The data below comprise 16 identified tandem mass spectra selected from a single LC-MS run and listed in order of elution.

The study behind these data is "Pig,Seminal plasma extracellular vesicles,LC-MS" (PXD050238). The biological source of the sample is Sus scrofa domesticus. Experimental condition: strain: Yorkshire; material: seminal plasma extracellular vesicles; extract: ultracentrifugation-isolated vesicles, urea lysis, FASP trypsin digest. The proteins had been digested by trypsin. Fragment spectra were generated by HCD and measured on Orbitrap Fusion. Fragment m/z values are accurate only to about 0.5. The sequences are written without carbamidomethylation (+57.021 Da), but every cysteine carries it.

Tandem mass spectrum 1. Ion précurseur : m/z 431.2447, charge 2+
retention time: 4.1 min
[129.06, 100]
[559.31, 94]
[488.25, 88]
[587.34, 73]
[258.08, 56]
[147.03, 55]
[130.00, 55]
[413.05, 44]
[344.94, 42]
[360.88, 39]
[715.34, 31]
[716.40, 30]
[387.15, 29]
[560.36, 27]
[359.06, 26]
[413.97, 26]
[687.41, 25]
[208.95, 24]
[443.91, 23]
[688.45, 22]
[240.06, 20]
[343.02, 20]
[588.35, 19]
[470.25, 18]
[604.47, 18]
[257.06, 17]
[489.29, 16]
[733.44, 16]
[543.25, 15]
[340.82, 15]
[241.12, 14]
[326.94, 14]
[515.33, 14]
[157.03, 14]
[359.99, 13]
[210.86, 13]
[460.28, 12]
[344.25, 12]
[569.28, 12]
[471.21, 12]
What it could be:
1. RTETVQK, probability 98%
Molecular formula: C35H64N12O13; Cleavages seen: 5 of 6; Neutral mass: 860.475 Da
Annotated peaks: {"129.06": "a1", "147.03": "y1", "240.06": "b2-H2O", "257.06": "y2-H2O", "258.08": "b2", "387.15": "b3", "470.25": "b4-H2O", "488.25": "b4", "489.29": "b4 iso1", "569.28": "b5-H2O", "587.34": "b5", "588.35": "b5 iso1", "715.34": "b6"}

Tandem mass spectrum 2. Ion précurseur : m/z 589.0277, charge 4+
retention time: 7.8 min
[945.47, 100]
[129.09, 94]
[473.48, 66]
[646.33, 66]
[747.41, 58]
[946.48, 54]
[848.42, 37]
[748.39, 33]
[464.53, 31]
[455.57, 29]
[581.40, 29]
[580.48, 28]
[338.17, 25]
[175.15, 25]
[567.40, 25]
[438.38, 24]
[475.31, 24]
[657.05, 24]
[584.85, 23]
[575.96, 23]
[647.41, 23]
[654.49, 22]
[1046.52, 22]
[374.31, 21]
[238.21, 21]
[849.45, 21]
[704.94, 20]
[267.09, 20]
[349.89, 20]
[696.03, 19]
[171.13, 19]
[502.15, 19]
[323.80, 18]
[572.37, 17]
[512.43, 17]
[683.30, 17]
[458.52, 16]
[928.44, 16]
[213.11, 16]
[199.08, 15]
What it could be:
1. KEEDSHTTLHETPTTGNHYR, probability 99%
Molecular formula: C98H149N31O37; Cleavages seen: 11 of 19; Source protein: Phospholipid phosphatase 1 (PLPP1, P60588); Species: Sus scrofa; Neutral mass: 2352.082 Da
Annotated peaks: {"175.15": "y1", "238.21": "y3++", "323.80": "y5++", "338.17": "y2", "374.31": "y6++", "438.38": "y11+++", "473.48": "y8++", "475.31": "y3", "502.15": "b4", "572.37": "y4-NH3 or b5-NH3", "584.85": "prec-H2O++++", "646.33": "y5", "647.41": "y5 iso1", "654.49": "b11++", "657.05": "y11++", "696.03": "b12-H2O++", "747.41": "y6", "748.39": "y6 iso1", "848.42": "y7", "849.45": "y7 iso1", "928.44": "b8", "945.47": "y8", "946.48": "y8 iso1", "1046.52": "y9"}

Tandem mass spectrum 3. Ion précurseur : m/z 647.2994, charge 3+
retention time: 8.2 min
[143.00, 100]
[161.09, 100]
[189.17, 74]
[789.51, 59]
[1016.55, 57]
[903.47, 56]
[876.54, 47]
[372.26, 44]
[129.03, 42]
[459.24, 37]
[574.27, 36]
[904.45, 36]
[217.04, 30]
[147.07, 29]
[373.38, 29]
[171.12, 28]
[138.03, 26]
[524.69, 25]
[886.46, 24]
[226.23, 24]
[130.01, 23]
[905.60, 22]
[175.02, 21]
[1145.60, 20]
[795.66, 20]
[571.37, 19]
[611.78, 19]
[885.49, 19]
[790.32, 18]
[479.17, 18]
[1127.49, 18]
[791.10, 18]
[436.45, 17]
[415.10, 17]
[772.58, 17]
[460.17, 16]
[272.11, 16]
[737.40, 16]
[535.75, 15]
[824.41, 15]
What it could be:
1. STSSDTSEELNSQDSPKK, probability 99%
Molecular formula: C76H126N22O37; Cleavages seen: 9 of 17; Neutral mass: 1938.876 Da
Annotated peaks: {"129.03": "y1-H2O", "138.03": "y2++", "147.07": "y1", "161.09": "a2", "171.12": "b2-H2O", "189.17": "b2", "372.26": "y3", "459.24": "y4", "574.27": "y5", "789.51": "y7 or y14++", "876.54": "y16++", "885.49": "y8-H2O", "886.46": "y8-NH3", "903.47": "y8", "904.45": "y8 iso1", "1016.55": "y9", "1145.60": "y10"}

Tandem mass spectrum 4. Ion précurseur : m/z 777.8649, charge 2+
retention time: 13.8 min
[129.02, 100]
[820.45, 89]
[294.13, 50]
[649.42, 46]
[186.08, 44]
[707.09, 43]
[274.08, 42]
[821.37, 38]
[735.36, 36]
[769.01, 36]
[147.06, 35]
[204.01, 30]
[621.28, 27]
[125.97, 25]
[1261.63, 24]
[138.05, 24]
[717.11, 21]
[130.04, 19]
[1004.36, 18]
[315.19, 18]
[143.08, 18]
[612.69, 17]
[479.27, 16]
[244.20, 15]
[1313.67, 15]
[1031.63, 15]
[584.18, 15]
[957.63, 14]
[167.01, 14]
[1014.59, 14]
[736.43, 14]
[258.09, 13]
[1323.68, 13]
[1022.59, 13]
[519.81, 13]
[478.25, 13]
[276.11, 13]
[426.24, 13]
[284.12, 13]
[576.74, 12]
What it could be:
1. AADGPEGHPQATEFK, probability 99%
Molecular formula: C67H99N19O24; Cleavages seen: 9 of 14; Neutral mass: 1553.715 Da
Annotated peaks: {"143.08": "b2", "147.06": "y1", "258.09": "b3", "276.11": "y2-H2O", "294.13": "y2", "315.19": "b4", "479.27": "y8++", "621.28": "y11++", "649.42": "y12++", "707.09": "y13++", "735.36": "b8", "736.43": "b8 iso1", "769.01": "prec-H2O++", "820.45": "y7", "821.37": "y7 iso1", "957.63": "y8", "1014.59": "y9", "1031.63": "b11", "1261.63": "b13"}

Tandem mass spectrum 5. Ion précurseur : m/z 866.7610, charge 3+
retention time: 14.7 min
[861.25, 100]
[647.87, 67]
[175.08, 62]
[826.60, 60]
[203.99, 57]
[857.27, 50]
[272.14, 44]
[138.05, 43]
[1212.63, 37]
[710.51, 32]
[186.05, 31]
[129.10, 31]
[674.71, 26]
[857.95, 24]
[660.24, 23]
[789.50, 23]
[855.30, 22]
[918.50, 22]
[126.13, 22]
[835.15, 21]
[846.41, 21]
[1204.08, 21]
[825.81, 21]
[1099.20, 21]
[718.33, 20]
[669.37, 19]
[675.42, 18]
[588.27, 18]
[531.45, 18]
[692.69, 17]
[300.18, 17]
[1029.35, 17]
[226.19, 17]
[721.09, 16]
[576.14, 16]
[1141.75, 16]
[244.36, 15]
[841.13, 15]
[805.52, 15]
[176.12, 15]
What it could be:
1. CRPRPGVLGGEDEKEEEEEVKR, probability 90%
Molecular formula: C106H176N34O40S; Cleavages seen: 10 of 21; Neutral mass: 2597.261 Da
Annotated peaks: {"175.08": "y1", "300.18": "b2-NH3", "531.45": "y4", "588.27": "y9++", "647.87": "b12++", "660.24": "y5", "710.51": "y11++", "789.50": "y6", "805.52": "b7-H2O", "841.13": "b15++", "918.50": "y7", "1029.35": "y8-H2O", "1099.20": "b19++", "1141.75": "y20++", "1212.63": "b21++"}

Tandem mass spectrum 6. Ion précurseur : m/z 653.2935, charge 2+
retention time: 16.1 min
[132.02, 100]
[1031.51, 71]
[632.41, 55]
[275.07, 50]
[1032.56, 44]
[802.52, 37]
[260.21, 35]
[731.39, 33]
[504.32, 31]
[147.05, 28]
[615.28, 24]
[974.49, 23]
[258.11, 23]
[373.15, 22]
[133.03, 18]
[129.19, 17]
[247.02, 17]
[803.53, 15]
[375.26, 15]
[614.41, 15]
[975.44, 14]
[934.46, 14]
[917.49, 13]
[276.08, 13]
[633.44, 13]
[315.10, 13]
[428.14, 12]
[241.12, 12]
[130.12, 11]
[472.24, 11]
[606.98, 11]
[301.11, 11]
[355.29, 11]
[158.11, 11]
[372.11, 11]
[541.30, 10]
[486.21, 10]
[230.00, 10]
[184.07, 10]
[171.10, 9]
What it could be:
1. NCGGDAVQEDLK, probability 99%
Molecular formula: C51H84N16O22S; Cleavages seen: 10 of 11; Source protein: Leucine rich repeat containing 16A (LRRC16A, A0A0B8S056); Species: Sus scrofa; Neutral mass: 1304.572 Da
Annotated peaks: {"129.19": "y1-H2O", "147.05": "y1", "247.02": "a2", "258.11": "b2-NH3", "260.21": "y2", "275.07": "b2", "315.10": "b3-NH3", "372.11": "b4-NH3", "375.26": "y3", "486.21": "b5-H2O", "504.32": "y4", "614.41": "y5-H2O", "615.28": "y5-NH3", "632.41": "y5", "633.44": "y5 iso1", "731.39": "y6", "802.52": "y7", "803.53": "y7 iso1", "917.49": "y8", "974.49": "y9", "975.44": "y9 iso1", "1031.51": "y10", "1032.56": "y10 iso1"}

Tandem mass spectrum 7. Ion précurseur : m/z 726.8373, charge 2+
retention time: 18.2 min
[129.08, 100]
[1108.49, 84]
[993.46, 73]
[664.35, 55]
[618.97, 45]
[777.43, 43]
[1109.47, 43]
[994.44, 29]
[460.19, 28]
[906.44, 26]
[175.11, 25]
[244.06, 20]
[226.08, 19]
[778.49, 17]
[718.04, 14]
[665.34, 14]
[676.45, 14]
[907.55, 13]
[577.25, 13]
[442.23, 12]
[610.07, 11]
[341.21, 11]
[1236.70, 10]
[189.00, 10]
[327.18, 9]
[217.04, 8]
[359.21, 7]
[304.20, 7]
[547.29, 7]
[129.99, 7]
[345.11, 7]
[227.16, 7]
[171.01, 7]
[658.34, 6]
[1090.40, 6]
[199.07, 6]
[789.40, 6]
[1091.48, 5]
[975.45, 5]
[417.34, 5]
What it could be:
1. TDKDSEISCLER, probability 99%
Molecular formula: C57H97N17O25S; Cleavages seen: 11 of 11; Neutral mass: 1451.660 Da
Annotated peaks: {"175.11": "y1", "189.00": "a2", "199.07": "b2-H2O", "217.04": "b2", "304.20": "y2", "327.18": "b3-H2O", "345.11": "b3", "417.34": "y3", "442.23": "b4-H2O", "460.19": "b4", "547.29": "b5", "577.25": "y4", "618.97": "y10++", "658.34": "b6-H2O", "664.35": "y5", "665.34": "y5 iso1", "676.45": "y11++", "718.04": "prec-H2O++", "777.43": "y6", "778.49": "y6 iso1", "789.40": "b7", "906.44": "y7", "907.55": "y7 iso1", "975.45": "y8-H2O", "993.46": "y8", "994.44": "y8 iso1", "1090.40": "y9-H2O", "1108.49": "y9", "1109.47": "y9 iso1", "1236.70": "y10"}

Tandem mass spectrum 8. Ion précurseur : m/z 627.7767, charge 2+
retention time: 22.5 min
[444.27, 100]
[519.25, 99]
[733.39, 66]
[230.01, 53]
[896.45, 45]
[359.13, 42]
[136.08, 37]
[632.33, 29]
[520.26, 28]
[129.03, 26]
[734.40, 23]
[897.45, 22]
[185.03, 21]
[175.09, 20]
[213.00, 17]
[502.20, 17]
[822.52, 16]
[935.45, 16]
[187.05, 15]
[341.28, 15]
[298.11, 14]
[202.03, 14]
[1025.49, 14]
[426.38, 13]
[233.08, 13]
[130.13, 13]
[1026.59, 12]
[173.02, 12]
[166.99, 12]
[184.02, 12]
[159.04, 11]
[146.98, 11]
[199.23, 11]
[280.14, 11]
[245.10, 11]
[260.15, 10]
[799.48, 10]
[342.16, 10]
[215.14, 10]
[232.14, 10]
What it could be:
1. NDEYTLPCSR, probability 99%
Molecular formula: C51H79N15O20S; Cleavages seen: 6 of 9; Neutral mass: 1253.539 Da
Annotated peaks: {"136.08": "Y immonium", "175.09": "y1", "202.03": "a2", "213.00": "b2-NH3", "230.01": "b2", "245.10": "y2-NH3", "359.13": "b3", "502.20": "y4-NH3", "519.25": "y4", "520.26": "y4 iso1", "632.33": "y5", "733.39": "y6", "734.40": "y6 iso1", "896.45": "y7", "897.45": "y7 iso1", "1025.49": "y8"}

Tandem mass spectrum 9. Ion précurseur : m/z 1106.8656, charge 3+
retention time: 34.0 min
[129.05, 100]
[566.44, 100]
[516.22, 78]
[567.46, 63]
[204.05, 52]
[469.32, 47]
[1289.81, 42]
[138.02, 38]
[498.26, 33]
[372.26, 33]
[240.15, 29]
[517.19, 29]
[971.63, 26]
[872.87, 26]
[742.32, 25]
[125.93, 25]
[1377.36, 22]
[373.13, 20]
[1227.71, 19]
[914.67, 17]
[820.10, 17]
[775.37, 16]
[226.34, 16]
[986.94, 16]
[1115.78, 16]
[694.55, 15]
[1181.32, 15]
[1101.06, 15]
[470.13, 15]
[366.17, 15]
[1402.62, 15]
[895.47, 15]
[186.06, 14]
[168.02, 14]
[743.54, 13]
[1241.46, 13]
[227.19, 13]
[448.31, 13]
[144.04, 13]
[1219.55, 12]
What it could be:
1. [Acetyl]-TEKDPEPHLEEDDDELDGKLNYKPPPQK, probability 90%
Molecular formula: C144H220N36O54; Cleavages seen: 11 of 27; Source protein: Rho GDP-dissociation inhibitor 2 (A0A8D1SBT4); Species: Sus scrofa; Neutral mass: 3317.575 Da
Annotated peaks: {"129.05": "y1-H2O", "138.02": "y2++", "144.04": "b1", "372.26": "y3", "469.32": "y4", "470.13": "y4 iso1", "498.26": "b4-H2O", "516.22": "b4", "517.19": "b4 iso1", "566.44": "y5", "694.55": "y6", "742.32": "b6", "971.63": "y8", "986.94": "y17++", "1101.06": "prec-H2O+++", "1115.78": "y19++", "1377.36": "b23++", "1402.62": "y24++"}

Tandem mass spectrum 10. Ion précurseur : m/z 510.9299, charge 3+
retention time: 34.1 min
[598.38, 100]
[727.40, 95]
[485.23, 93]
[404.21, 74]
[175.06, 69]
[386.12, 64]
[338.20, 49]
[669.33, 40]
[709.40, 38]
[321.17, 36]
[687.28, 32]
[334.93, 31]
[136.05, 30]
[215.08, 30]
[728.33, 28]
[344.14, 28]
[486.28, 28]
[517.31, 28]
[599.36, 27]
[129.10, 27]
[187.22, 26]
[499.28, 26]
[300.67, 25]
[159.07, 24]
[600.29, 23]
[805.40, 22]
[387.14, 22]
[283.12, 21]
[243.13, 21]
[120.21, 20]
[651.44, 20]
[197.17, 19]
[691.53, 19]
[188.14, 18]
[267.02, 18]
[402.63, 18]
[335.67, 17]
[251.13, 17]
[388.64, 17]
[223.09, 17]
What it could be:
1. EHHITSVELFYR, probability 99%
Molecular formula: C70H103N19O20; Cleavages seen: 8 of 11; Source protein: Dopey family member 2 (DOPEY2, A0A0B8RTR8); Species: Sus scrofa; Neutral mass: 1529.768 Da
Annotated peaks: {"120.21": "F immonium", "136.05": "Y immonium", "175.06": "y1", "243.13": "y3++", "267.02": "b2", "321.17": "y2-NH3", "338.20": "y2", "344.14": "b6-H2O++", "402.63": "b7++", "404.21": "b3", "485.23": "y3", "486.28": "y3 iso1", "517.31": "b4", "598.38": "y4", "599.36": "y4 iso1", "709.40": "y5-H2O", "727.40": "y5", "728.33": "y5 iso1"}

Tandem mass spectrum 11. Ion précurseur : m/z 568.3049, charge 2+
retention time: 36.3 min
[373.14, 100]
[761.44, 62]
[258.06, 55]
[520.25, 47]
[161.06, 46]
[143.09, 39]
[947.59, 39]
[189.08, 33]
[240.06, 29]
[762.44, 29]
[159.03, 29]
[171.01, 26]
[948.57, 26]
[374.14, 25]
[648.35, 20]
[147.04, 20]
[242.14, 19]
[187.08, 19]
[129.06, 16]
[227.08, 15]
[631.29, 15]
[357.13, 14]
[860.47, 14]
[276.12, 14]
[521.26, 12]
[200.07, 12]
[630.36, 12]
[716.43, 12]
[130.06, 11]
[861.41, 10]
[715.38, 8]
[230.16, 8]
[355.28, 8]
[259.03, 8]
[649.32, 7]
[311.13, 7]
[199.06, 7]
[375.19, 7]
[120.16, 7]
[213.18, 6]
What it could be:
1. STSVLQFPEK, probability 99%
Molecular formula: C51H82N12O17; Cleavages seen: 6 of 9; Neutral mass: 1134.595 Da
Annotated peaks: {"120.16": "F immonium", "129.06": "y1-H2O", "147.04": "y1", "161.06": "a2", "171.01": "b2-H2O", "189.08": "b2", "258.06": "b3-H2O", "276.12": "b3 or y2", "355.28": "y3-H2O", "357.13": "b4-H2O", "373.14": "y3", "374.14": "y3 iso1", "375.19": "b4", "520.25": "y4", "521.26": "y4 iso1", "630.36": "y5-H2O", "631.29": "y5-NH3", "648.35": "y5", "649.32": "y5 iso1", "761.44": "y6", "762.44": "y6 iso1", "860.47": "y7 or b8", "947.59": "y8", "948.57": "y8 iso1"}

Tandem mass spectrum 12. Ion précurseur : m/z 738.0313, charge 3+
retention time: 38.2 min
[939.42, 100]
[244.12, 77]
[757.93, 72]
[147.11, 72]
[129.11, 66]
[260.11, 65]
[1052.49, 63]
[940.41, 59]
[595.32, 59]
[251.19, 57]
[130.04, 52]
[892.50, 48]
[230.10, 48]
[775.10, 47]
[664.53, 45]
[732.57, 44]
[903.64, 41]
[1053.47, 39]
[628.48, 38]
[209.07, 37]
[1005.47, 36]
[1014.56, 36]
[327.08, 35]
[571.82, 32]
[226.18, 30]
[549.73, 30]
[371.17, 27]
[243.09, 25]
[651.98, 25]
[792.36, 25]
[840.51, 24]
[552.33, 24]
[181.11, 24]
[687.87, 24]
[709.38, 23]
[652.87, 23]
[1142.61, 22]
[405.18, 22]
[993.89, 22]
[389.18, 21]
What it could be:
1. EPTQNKPDLHLFQCDEIK, probability 99%
Molecular formula: C96H150N26O32S; Cleavages seen: 11 of 17; Neutral mass: 2211.072 Da
Annotated peaks: {"129.11": "y1-H2O", "147.11": "y1", "209.07": "b2-H2O", "243.09": "y2-NH3", "260.11": "y2", "371.17": "y3-H2O", "389.18": "y3", "552.33": "b5-H2O", "571.82": "b10-H2O++", "595.32": "y9++", "628.48": "b11-H2O++", "651.98": "y10++ or b16+++", "709.38": "y11++", "757.93": "y12++", "775.10": "b13++", "792.36": "y6", "939.42": "y7", "940.41": "y7 iso1", "993.89": "y16++", "1052.49": "y8", "1053.47": "y8 iso1", "1142.61": "b10-H2O"}

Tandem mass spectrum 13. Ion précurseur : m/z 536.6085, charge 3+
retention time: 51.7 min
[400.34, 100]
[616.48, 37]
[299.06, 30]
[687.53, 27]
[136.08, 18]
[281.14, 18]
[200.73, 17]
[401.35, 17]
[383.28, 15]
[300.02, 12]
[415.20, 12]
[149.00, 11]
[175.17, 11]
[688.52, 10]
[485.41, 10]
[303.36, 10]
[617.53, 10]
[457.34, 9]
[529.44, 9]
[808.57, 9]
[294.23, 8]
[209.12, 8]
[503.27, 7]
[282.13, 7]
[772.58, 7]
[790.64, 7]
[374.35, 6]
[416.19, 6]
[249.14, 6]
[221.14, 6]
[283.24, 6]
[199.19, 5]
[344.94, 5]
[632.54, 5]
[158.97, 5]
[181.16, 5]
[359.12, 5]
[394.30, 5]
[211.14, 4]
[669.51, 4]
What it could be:
1. EPIYFTGLASEPGAR, probability 99%
Molecular formula: C73H110N18O23; Cleavages seen: 8 of 14; Neutral mass: 1606.804 Da
Annotated peaks: {"136.08": "Y immonium", "175.17": "y1", "199.19": "a2", "200.73": "y4++", "303.36": "y3", "383.28": "y4-NH3", "400.34": "y4", "401.35": "y4 iso1", "485.41": "b4-H2O", "503.27": "b4", "529.44": "y5", "616.48": "y6", "617.53": "y6 iso1", "632.54": "b5-H2O", "669.51": "y7-H2O", "687.53": "y7", "688.52": "y7 iso1", "808.57": "b7"}

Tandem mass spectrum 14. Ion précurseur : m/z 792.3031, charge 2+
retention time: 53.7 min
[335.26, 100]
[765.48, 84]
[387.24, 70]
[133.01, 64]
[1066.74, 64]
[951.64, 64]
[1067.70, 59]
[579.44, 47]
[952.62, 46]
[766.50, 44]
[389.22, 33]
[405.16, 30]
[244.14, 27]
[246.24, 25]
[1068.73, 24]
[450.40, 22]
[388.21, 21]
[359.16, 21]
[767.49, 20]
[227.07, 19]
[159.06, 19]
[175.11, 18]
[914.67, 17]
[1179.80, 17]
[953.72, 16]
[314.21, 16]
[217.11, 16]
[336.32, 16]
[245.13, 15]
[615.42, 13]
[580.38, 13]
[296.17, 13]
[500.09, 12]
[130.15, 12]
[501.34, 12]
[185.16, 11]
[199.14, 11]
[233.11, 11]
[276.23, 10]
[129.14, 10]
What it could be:
1. EDCLDWWEDCR, probability 99%
Molecular formula: C66H90N18O24S2; Cleavages seen: 8 of 10; Neutral mass: 1582.592 Da
Annotated peaks: {"159.06": "W immonium", "175.11": "y1", "217.11": "a2", "227.07": "b2-H2O", "335.26": "y2", "387.24": "b3-H2O", "388.21": "b3-H2O iso1", "405.16": "b3", "450.40": "y3", "579.44": "y4", "580.38": "y4 iso1", "615.42": "b5-H2O", "765.48": "y5", "766.50": "y5 iso1", "951.64": "y6", "952.62": "y6 iso1", "1066.74": "y7", "1179.80": "y8"}

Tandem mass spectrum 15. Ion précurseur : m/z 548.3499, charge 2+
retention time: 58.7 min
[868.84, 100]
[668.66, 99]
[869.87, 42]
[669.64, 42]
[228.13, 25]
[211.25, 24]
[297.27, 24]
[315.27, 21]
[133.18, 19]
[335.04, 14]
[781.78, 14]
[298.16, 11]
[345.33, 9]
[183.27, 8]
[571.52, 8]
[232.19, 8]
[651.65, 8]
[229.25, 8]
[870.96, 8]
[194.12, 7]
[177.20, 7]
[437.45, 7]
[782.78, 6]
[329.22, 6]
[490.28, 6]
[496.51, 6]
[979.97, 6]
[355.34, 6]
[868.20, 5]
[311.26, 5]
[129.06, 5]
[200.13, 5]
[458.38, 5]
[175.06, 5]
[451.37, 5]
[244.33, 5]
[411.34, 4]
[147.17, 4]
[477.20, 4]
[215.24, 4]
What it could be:
1. VQSLPLLLGR, probability 99%
Molecular formula: C50H90N14O13; Cleavages seen: 8 of 9; Source protein: N-sulfoglucosamine sulfohydrolase (SGSH, A0A8D1R9G2); Species: Sus scrofa; Neutral mass: 1094.685 Da
Annotated peaks: {"175.06": "y1", "200.13": "a2", "211.25": "b2-NH3", "215.24": "y2-NH3", "228.13": "b2", "232.19": "y2", "297.27": "b3-H2O", "315.27": "b3", "335.04": "y6++", "345.33": "y3", "411.34": "b4-NH3", "458.38": "y4", "571.52": "y5", "651.65": "y6-NH3", "668.66": "y6", "669.64": "y6 iso1", "781.78": "y7", "782.78": "y7 iso1", "868.84": "y8", "869.87": "y8 iso1"}

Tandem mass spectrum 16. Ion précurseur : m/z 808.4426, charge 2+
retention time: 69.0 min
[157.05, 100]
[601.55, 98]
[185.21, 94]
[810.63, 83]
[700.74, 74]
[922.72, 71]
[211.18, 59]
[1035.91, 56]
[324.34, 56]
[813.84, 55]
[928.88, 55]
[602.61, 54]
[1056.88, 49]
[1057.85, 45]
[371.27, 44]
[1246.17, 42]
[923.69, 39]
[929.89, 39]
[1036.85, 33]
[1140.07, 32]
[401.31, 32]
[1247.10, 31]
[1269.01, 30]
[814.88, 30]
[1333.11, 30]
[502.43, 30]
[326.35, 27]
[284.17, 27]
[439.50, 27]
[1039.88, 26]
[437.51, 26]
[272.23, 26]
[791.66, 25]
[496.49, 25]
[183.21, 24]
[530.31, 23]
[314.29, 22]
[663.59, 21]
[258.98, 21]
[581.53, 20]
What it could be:
1. ALVEM[Oxidation]QDLVAELLR, probability 99%
Molecular formula: C70H122N18O23S; Cleavages seen: 9 of 13; Neutral mass: 1614.871 Da
Annotated peaks: {"185.21": "b2", "284.17": "b3", "401.31": "y3", "530.31": "y4", "601.55": "y5", "700.74": "y6", "813.84": "y7", "814.88": "y7 iso1", "928.88": "y8", "929.89": "y8 iso1", "1039.88": "y9-NH3", "1056.88": "y9", "1333.11": "y11"}